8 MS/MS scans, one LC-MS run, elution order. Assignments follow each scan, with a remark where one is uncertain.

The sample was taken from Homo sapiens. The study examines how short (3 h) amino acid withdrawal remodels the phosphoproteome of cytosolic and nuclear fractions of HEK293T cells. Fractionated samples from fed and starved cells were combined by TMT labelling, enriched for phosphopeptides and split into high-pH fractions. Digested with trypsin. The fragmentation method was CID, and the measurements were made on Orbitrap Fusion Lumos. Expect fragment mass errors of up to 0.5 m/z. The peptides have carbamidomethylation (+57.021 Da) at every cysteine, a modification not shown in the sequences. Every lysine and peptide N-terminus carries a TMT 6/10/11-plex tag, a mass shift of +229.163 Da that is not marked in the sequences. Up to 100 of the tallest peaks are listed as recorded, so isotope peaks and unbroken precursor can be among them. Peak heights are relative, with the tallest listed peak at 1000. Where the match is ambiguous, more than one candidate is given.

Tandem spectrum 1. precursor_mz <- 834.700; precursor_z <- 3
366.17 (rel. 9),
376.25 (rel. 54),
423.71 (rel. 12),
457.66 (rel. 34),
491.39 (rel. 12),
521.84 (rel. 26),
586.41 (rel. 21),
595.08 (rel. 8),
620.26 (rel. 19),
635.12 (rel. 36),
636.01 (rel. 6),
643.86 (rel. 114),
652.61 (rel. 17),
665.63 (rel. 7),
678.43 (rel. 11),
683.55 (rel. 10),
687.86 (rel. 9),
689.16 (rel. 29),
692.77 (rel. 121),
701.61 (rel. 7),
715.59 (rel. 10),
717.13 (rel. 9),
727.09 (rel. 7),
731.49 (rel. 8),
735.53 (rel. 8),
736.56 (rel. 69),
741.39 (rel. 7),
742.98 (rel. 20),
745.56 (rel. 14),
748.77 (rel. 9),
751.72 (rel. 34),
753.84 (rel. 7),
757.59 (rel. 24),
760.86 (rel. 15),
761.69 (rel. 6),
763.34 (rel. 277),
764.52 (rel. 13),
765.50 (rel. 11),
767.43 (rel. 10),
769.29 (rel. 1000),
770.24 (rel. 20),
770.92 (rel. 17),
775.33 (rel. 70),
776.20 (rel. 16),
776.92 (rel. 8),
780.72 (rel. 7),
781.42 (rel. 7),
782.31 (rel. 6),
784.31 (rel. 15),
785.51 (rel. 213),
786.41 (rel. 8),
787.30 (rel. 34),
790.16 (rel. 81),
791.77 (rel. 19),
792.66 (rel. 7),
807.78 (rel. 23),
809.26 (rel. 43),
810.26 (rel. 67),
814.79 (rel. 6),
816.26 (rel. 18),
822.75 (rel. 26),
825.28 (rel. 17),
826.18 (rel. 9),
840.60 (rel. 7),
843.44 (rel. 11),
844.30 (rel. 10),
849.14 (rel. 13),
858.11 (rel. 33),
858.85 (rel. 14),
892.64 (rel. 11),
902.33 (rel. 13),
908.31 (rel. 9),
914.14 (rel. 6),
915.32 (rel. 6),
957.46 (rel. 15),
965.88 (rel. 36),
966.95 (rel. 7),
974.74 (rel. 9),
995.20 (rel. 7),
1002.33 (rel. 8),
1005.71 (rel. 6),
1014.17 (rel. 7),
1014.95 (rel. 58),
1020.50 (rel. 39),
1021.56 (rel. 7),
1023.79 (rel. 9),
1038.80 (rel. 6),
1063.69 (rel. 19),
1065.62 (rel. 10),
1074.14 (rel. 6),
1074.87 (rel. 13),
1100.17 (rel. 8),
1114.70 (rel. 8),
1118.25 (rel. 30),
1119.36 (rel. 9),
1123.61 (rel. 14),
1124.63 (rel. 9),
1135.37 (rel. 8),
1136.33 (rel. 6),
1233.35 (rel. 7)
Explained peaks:
- 376.25: y1 +K
- 787.30: y4 +S(+79.97)ED
- 1118.25: y7 +SED
- 692.77: b8^2+
- 689.16: y4-98
- 769.29: y4-18
- 1020.50: y7-98
- 457.66: b5-98^2+
- 521.84: b6-98^2+
- 586.41: b7-98^2+
- 643.86: b8-98^2+
- 751.72: b10-98^2+
- 809.26: b11-98^2+
- 1014.95: b14-98^2+
- 1021.56: y7-98 isotope
- 1119.36: y7 isotope
Interpretation: S(+79.97)GKNSQEDSEDS(+79.97)EDK
Certainty: 55%
Other possibilities: SGKNS(+79.97)QEDSEDS(+79.97)EDK (40%)
The doubt is over which residue is modified.
Protein: Nuclear ubiquitous casein and cyclin-dependent kinase substrate 1 (NUCKS1, Q9H1E3)
Position in protein: 50-64

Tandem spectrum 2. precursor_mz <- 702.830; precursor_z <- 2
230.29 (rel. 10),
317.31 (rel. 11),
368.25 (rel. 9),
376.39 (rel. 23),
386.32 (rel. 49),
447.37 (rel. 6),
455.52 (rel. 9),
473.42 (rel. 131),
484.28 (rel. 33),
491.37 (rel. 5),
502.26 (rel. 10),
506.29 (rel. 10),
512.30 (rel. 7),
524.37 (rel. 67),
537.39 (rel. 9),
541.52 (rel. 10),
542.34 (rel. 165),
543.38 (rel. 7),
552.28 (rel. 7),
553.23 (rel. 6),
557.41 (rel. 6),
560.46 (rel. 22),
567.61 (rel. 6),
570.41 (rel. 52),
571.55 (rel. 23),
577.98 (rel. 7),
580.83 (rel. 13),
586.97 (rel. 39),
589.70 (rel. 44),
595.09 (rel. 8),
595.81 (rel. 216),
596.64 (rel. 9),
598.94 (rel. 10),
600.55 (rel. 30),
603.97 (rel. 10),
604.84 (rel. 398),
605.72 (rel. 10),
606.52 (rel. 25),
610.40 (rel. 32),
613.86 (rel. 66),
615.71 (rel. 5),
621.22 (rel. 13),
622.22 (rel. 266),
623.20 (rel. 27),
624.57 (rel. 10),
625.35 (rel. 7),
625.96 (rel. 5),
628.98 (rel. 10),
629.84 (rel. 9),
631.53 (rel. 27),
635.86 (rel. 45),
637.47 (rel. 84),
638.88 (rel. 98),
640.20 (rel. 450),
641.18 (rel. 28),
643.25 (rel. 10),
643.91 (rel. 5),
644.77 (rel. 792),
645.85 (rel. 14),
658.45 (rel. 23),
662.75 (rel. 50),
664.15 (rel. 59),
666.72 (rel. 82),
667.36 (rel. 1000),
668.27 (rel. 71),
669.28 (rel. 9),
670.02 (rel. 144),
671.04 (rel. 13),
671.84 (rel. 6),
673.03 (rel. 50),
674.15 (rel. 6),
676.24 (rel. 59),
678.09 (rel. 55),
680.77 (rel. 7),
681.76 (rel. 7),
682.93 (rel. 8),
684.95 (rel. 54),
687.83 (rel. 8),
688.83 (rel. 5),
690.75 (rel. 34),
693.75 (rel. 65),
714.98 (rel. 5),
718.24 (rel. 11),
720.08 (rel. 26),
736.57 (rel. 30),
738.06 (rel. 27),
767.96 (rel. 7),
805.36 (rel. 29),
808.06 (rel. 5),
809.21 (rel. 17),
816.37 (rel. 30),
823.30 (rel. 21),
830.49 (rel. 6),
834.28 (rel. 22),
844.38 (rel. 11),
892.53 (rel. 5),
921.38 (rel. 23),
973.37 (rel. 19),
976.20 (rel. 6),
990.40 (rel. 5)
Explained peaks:
- 376.39: y1 +K
- 473.42: y2 +P
- 570.41: y3 +P
- 667.36: y4 +P
- 921.38: y6 +SS(+79.97)
- 484.28: b2 +SS(+79.97)
- 736.57: y5-98
- 816.37: y5-18
- 386.32: b2-98
- 640.20: b4-98
- 571.55: y3 isotope
- 641.18: b4-98 isotope
- 668.27: y4 isotope
Interpretation: SS(+79.97)SS(+79.97)PPPK
Certainty: 80%
Other possibilities: S(+79.97)SSS(+79.97)PPPK (15%)
The doubt is over which residue is modified.
Protein: Serine/arginine repetitive matrix protein 2 (SRRM2, Q9UQ35)
Position in protein: 817-824

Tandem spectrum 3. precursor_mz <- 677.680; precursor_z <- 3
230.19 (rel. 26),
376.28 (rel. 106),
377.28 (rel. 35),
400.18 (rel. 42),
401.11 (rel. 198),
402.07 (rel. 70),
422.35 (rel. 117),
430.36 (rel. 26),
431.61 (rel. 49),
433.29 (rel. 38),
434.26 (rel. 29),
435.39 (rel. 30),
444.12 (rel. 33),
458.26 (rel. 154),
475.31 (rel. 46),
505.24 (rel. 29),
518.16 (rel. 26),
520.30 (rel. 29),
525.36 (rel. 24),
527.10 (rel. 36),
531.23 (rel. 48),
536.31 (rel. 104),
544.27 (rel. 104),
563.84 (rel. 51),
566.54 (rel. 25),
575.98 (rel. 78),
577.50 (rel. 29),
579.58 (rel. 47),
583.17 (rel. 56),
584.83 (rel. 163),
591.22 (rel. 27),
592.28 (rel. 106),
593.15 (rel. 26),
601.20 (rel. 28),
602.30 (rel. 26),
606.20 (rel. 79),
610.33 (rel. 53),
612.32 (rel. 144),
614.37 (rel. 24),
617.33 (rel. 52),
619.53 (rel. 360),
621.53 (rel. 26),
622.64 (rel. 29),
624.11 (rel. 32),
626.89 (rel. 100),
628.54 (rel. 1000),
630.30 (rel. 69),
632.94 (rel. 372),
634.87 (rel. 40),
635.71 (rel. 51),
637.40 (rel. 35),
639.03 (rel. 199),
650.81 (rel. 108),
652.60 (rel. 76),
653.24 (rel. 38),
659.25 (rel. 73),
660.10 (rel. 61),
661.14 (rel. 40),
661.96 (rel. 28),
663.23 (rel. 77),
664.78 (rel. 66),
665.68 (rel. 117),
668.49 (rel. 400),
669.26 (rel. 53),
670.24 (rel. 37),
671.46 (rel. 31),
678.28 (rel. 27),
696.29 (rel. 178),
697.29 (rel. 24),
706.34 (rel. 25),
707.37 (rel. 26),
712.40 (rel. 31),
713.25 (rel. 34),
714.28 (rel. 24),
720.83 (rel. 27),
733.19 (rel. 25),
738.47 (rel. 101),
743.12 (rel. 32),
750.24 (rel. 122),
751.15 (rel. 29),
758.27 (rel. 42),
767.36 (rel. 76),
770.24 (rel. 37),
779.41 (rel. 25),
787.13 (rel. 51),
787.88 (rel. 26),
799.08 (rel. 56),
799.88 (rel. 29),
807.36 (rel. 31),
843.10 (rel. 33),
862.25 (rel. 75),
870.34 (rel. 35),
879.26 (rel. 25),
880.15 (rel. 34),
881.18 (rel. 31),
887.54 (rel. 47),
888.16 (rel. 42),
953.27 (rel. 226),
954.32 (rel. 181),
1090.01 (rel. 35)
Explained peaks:
- 376.28: y1 +K
- 475.31: y2 +V
- 663.23: y4 +ST
- 750.24: y5 +S
- 536.31: y8^2+ +PSH
- 619.53: y9^2+ +S(+79.97)
- 668.49: y10^2+ +P
- 696.29: b4
- 738.47: y12-98^2+
- 592.28: b9-98^2+
- 635.71: b10-98^2+
- 458.26: b2 or y2-17
- 377.28: y1 isotope
- 697.29: b4 isotope
- 751.15: y5 isotope
Interpretation: IDTHPS(+79.97)PSHSSTVK
Certainty: 75%
Other possibilities: IDT(+79.97)HPSPSHSSTVK (15%); IDTHPSPS(+79.97)HSSTVK (5%)
The doubt is over which residue is modified.
Protein: THO complex subunit 2 (THOC2, Q8NI27)
Position in protein: 1412-1425

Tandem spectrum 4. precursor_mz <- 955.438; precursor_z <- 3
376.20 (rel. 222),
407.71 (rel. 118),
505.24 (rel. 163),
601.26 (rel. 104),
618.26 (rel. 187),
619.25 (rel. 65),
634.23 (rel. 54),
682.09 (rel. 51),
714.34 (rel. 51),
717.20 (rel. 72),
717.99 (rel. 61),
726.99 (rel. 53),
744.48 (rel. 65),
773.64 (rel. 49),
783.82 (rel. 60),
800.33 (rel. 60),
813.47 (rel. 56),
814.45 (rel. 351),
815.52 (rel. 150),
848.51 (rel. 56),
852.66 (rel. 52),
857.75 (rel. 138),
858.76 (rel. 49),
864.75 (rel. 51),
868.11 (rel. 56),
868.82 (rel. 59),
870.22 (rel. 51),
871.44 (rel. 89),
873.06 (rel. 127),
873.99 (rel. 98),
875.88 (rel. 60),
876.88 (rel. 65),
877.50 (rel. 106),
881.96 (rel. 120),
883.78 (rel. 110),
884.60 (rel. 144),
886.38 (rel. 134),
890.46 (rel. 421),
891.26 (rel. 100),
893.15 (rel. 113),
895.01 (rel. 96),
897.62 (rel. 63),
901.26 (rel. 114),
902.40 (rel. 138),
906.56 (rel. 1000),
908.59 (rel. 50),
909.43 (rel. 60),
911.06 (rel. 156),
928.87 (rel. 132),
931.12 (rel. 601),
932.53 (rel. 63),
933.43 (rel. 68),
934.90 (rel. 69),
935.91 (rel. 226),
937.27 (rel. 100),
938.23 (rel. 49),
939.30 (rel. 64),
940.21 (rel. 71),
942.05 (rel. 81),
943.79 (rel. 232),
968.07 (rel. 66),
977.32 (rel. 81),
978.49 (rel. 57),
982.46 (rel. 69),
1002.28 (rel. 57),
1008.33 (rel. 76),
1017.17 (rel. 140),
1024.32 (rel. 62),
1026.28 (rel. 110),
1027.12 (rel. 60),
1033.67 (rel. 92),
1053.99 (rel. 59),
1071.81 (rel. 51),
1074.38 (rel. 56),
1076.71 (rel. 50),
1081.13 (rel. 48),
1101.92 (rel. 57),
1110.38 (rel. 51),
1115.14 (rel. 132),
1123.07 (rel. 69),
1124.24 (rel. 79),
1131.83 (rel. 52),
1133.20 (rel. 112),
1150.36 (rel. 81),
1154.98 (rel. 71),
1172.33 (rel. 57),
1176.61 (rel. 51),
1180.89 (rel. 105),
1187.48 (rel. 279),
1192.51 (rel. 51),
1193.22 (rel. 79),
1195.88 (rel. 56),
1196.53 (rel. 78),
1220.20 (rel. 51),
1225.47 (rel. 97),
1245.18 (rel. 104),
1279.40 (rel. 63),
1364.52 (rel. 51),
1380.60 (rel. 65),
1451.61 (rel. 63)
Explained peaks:
- 376.20: y1 +K
- 505.24: y2 +E
- 618.26: y3 +L
- 814.45: y5 +PV
- 407.71: y5^2+
- 857.75: y13^2+
- 1187.48: y19^2+
- 906.56: b7
- 1150.36: b9 +DE
- 1279.40: b10 +E
- 1380.60: b11 +T
- 1451.61: b12 +A
- 1026.28: b17^2+
- 1180.89: b20^2+ +PVL
- 1245.18: b21^2+ +E
- 601.26: y3-17
- 744.48: y12-98^2+
- 931.12: y15-98^2+
- 1225.47: y21-98^2+
- 933.43: b16-98^2+
- 977.32: b17-98^2+
- 619.25: y3 isotope
- 815.52: y5 isotope
Interpretation: SSSNDSVDEETAES(+79.97)DTSPVLEK
Certainty: 75%
Other possibilities: SSSNDSVDEET(+79.97)AESDTSPVLEK (5%); SSSNDSVDEETAESDT(+79.97)SPVLEK (5%)
The doubt is over which residue is modified.
Protein: Protein SCAF11 (SCAF11, Q99590)
Position in protein: 400-421

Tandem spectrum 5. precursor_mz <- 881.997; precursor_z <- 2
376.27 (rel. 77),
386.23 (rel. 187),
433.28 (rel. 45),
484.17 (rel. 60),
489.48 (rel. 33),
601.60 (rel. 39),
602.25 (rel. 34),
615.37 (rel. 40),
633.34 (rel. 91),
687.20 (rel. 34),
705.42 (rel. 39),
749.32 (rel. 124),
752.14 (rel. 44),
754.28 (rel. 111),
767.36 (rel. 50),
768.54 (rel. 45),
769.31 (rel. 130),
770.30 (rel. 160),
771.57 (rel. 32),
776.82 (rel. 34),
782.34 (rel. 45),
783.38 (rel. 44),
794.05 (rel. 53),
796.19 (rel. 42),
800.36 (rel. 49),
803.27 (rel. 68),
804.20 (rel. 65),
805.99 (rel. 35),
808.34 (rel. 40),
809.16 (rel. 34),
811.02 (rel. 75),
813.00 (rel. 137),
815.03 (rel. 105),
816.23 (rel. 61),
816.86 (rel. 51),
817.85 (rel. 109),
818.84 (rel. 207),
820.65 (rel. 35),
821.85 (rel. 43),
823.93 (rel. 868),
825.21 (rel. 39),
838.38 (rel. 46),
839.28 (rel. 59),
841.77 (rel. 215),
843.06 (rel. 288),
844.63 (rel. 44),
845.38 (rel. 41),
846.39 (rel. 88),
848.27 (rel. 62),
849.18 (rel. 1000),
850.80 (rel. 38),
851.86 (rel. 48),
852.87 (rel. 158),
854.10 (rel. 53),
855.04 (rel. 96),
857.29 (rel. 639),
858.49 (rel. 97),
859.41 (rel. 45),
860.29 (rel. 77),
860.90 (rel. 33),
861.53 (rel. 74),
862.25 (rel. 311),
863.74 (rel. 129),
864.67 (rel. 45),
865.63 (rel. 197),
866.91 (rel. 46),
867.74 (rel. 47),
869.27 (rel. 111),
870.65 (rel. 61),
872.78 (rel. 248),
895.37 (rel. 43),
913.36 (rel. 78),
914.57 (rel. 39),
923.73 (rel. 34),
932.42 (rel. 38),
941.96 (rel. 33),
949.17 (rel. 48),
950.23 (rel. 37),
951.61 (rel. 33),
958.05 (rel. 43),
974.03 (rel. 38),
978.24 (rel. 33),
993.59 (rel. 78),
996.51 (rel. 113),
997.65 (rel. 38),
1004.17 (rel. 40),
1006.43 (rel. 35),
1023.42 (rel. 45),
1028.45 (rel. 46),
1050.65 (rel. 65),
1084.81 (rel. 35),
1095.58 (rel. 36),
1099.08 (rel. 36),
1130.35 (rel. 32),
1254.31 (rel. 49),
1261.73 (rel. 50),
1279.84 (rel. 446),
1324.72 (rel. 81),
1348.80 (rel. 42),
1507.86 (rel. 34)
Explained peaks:
- 376.27: y1 +K
- 433.28: y2 +G
- 633.34: y4 +SL
- 770.30: y5 +H
- 996.51: y7 +LI
- 1095.58: y8 +V
- 1279.84: y10 +PS
- 484.17: b2 +SS(+79.97)
- 767.36: b5 +PSV
- 993.59: b7 +LI
- 615.37: y4-18
- 1261.73: y10-18
- 1348.80: y11-98
- 386.23: b2-98
- 749.32: b5-18
- 782.34: b6-98
- 862.25: b6-18
- 895.37: b7-98
- 872.78: parent-18^2+
- 997.65: y7 isotope
Interpretation: SS(+79.97)PSVLIHSLGK
Certainty: 95%
Other possibilities: none
Modified residues: phosphorylation on S2
Monoisotopic mass: 1761.9796 Da
Protein: Ankycorbin (RAI14, Q9P0K7)
Position in protein: 411-422

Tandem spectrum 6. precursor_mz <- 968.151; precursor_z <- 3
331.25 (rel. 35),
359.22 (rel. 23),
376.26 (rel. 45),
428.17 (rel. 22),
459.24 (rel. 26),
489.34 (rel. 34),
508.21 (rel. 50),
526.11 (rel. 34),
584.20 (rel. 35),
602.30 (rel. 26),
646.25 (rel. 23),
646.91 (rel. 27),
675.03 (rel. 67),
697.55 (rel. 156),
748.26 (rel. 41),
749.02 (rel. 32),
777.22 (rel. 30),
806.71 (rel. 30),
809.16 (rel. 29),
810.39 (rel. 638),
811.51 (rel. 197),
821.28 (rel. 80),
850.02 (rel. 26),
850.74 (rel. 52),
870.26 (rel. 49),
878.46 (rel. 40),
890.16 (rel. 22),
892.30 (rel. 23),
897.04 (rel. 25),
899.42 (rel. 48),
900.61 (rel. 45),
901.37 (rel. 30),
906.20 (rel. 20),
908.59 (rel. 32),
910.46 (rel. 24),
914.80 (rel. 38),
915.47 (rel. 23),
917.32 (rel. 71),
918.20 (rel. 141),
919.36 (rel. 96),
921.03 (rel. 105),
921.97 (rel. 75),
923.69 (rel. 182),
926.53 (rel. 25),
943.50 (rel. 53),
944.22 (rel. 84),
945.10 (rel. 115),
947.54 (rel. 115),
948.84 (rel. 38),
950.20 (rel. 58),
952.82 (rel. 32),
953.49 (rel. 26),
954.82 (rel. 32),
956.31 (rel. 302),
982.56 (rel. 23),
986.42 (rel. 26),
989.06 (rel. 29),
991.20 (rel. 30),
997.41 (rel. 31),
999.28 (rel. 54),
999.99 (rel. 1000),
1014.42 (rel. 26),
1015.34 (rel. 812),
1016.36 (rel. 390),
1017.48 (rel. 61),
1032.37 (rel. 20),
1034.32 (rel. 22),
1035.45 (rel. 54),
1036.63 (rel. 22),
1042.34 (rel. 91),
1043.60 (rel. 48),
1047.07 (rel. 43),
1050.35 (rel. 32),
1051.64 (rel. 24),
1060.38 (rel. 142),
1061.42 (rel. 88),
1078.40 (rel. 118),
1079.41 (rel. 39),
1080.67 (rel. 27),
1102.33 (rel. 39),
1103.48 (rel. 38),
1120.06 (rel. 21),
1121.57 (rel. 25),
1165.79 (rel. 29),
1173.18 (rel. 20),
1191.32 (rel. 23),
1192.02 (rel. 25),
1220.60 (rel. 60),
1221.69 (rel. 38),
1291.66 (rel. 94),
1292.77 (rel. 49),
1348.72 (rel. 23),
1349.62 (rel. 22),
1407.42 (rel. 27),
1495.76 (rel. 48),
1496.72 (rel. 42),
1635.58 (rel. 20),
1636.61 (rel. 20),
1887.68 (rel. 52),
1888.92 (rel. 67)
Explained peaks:
- 359.22: y3 +PSR
- 526.11: y4 +S(+79.97)
- 821.28: y7 +PPT
- 918.20: y8 +P
- 1015.34: y9 +P
- 1102.33: y10 +S
- 1407.42: y13 +GM(+15.99)T
- 1047.07: y22^2+
- 331.25: b1 +T
- 584.20: b4 +PGV
- 810.39: b6 +LL
- 1035.45: b9 +PGA
- 1220.60: b12 +GGA
- 1291.66: b13 +A
- 1348.72: b14 +G
- 1495.76: b15 +F
- 944.22: b19^2+
- 917.32: y9-98
- 997.41: y9-18
- 459.24: y9-98^2+
- 921.03: y20-98^2+
- 811.51: b6 isotope
- 919.36: y8 isotope
- 1016.36: y9 isotope
- 1036.63: b9 isotope
- 1221.69: b12 isotope
- 1292.77: b13 isotope
- 1349.62: b14 isotope
- 1496.72: b15 isotope
Interpretation: TPGVLLPGAGGAAGFGM(+15.99)TSPPPPTS(+79.97)PSR
Certainty: 90%
Other possibilities: TPGVLLPGAGGAAGFGM(+15.99)TSPPPPTSPS(+79.97)R (5%)
The doubt is over which residue is modified.
Modified residues: oxidation on M17 and phosphorylation on S25
Monoisotopic mass: 2901.4299 Da

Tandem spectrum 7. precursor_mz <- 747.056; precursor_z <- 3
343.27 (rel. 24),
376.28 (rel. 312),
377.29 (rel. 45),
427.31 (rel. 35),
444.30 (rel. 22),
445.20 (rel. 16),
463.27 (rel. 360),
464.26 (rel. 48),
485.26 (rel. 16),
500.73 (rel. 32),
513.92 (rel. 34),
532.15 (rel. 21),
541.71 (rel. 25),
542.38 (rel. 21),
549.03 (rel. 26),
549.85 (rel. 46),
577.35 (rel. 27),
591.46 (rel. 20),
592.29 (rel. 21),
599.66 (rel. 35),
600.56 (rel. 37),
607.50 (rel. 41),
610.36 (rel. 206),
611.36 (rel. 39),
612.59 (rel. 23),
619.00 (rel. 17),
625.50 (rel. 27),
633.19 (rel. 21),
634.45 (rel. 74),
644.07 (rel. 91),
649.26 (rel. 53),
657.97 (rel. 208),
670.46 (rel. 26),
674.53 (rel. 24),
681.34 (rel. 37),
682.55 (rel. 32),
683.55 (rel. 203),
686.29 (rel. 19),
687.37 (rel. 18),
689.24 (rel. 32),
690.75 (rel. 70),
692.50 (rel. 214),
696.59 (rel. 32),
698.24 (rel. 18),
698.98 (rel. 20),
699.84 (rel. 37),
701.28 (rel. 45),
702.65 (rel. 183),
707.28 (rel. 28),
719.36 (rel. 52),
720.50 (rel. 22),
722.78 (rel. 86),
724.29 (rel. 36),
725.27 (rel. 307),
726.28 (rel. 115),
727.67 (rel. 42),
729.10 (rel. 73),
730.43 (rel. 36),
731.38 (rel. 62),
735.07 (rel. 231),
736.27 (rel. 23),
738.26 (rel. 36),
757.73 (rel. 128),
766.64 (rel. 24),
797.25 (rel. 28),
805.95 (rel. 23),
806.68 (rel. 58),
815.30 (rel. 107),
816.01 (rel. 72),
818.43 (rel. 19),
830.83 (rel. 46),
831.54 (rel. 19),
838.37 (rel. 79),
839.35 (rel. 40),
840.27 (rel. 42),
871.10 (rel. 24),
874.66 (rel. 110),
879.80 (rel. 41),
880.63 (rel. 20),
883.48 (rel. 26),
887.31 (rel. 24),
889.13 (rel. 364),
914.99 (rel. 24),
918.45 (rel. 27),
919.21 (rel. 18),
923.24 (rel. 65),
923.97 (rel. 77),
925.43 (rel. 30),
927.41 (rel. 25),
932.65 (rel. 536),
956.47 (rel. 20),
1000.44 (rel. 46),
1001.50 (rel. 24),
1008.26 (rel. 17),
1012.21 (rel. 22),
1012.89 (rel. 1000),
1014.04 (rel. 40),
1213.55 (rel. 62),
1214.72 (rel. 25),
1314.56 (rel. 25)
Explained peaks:
- 376.28: y1 +K
- 463.27: y2 +S
- 610.36: y3 +F
- 725.27: y4 +D
- 838.37: y5 +L
- 925.43: y6 +S
- 343.27: b1 +I
- 444.30: b2 +T
- 644.07: b4 +SL
- 731.38: b5 +S
- 818.43: b6 +S
- 1213.55: b9 +S(+79.97)LD
- 1314.56: b10 +T
- 657.97: b10^2+
- 757.73: b12^2+ +SL
- 815.30: b13^2+ +D
- 889.13: b14^2+ +F
- 932.65: b15^2+ +S
- 1000.44: b8-98
- 692.50: b11-18^2+
- 702.65: y10-18^2+ or y10-17^2+
- 377.29: y1 isotope
- 464.26: y2 isotope
- 611.36: y3 isotope
- 726.28: y4 isotope
- 839.35: y5 isotope
- 1001.50: b8-98 isotope
- 1214.72: b9 isotope
Interpretation: ITSLSSS(+79.97)LDTSLDFSK
Certainty: 75%
Other possibilities: ITSLSS(+79.97)SLDTSLDFSK (20%)
The doubt is over which residue is modified.
Protein: UV radiation resistance-associated gene protein (UVRAG, Q9P2Y5)
Position in protein: 544-559

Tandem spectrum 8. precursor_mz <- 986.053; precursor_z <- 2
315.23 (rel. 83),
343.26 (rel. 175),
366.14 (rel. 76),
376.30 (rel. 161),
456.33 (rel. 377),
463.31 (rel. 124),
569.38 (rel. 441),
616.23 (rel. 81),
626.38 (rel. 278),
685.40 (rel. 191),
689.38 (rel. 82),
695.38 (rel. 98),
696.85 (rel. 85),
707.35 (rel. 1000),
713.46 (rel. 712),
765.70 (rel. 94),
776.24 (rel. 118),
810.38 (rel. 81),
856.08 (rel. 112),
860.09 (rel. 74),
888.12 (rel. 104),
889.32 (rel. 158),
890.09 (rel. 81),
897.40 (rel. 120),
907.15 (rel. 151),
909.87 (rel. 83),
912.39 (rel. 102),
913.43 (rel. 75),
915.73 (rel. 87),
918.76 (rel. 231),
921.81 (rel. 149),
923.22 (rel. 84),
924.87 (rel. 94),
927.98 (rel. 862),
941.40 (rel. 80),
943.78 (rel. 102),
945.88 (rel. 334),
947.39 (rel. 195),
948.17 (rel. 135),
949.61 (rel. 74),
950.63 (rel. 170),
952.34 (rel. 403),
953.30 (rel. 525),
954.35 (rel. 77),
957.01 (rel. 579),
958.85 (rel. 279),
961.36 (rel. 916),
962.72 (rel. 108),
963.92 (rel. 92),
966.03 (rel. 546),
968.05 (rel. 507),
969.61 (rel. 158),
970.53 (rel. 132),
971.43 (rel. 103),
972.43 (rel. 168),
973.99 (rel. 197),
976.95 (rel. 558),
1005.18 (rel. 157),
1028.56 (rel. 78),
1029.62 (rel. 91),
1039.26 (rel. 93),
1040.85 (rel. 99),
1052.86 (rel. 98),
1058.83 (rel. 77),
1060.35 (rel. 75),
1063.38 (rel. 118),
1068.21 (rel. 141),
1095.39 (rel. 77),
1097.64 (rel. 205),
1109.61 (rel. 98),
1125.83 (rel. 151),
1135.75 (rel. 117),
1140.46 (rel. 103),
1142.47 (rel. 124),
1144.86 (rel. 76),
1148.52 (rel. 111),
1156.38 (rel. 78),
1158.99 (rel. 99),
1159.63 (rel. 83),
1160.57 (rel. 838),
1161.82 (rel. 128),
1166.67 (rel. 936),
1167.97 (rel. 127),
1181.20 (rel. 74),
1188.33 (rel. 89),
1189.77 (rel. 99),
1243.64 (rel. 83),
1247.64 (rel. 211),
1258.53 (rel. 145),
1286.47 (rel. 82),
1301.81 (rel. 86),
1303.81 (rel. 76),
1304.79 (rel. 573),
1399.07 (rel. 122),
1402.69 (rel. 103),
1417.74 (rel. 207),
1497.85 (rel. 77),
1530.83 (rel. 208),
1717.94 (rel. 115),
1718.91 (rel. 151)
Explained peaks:
- 376.30: y1 +K
- 463.31: y2 +S
- 707.35: y4 +PF
- 1258.53: y9
- 1402.69: y11 +GS
- 343.26: b1 +L
- 456.33: b2 +L
- 569.38: b3 +L
- 626.38: b4 +G
- 713.46: b5 +S
- 810.38: b6 +P
- 897.40: b7 +S
- 1097.64: b9 +SL
- 689.38: y4-18
- 1160.57: y9-98
- 1247.64: y10-98
- 1304.79: y11-98
- 1417.74: y12-98
- 1530.83: y13-98
- 695.38: b5-18
- 1166.67: b10-98
- 1497.85: b13-98
- 315.23: a1
- 685.40: a5
- 976.95: parent-18^2+
Interpretation: LLLGSPSSLS(+79.97)PFSK
Certainty: 98%
Other possibilities: none
Modified residues: phosphorylation on S10
Monoisotopic mass: 1970.0895 Da
Protein: BCL11 transcription factor A (BCL11A, Q9H165)
Position in protein: 621-634